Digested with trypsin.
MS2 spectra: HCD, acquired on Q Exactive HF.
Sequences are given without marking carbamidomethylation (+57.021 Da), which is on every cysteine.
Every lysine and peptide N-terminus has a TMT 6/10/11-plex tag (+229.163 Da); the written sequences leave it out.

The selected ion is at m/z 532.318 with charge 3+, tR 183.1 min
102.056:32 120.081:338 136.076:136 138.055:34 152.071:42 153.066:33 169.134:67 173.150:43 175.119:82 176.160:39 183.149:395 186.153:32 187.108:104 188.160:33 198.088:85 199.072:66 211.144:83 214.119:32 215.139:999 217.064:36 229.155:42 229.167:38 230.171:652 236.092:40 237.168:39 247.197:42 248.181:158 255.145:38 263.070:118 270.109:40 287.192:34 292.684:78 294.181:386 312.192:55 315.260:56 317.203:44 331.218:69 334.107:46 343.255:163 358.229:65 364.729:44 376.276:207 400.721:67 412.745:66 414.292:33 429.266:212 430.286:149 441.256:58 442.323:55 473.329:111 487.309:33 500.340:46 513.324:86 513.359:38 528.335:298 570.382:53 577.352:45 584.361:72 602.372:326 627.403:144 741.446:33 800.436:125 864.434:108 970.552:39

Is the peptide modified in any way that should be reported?
Negative.

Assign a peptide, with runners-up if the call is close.
#1 GAAVVNTGAPITVPV [98%]

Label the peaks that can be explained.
{"y2": 215.14, "cleaved tag": 230.17, "b1": 287.19, "int(PIT-H2O)": 294.18, "int(PIT)": 312.19, "b2": 358.23, "b3": 429.27, "a4": 500.34, "b4": 528.34, "b5": 627.40, "b6": 741.45, "b9": 970.55}

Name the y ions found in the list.
y2.